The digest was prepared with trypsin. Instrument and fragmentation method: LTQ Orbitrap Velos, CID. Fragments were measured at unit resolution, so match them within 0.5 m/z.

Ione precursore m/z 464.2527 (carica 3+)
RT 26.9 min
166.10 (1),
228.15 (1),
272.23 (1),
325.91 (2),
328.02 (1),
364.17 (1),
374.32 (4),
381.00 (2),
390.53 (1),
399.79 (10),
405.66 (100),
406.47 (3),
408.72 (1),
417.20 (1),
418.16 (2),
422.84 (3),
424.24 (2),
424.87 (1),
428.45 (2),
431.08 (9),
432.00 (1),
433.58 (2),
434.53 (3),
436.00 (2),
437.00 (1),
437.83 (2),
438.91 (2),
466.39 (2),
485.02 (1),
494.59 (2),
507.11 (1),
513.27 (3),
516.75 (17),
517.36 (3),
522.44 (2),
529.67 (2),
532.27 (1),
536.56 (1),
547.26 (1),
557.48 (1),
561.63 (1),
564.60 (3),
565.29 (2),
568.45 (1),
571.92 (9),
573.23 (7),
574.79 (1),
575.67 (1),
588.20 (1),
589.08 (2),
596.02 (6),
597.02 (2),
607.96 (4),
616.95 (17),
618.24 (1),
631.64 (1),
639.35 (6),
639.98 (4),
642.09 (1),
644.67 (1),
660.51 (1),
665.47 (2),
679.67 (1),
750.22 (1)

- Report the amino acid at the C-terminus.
  R (arginine).

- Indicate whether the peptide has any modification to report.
  No, none.

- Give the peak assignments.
  513.27	y4
325.91	y5++
374.32	y6++
466.39	y8++
516.75	y9++
573.23	y10++
616.95	y11++
607.96	y11-H2O++
405.66	y11-H2O+++

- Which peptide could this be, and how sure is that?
  ASSLTPSPHIQPR, near certain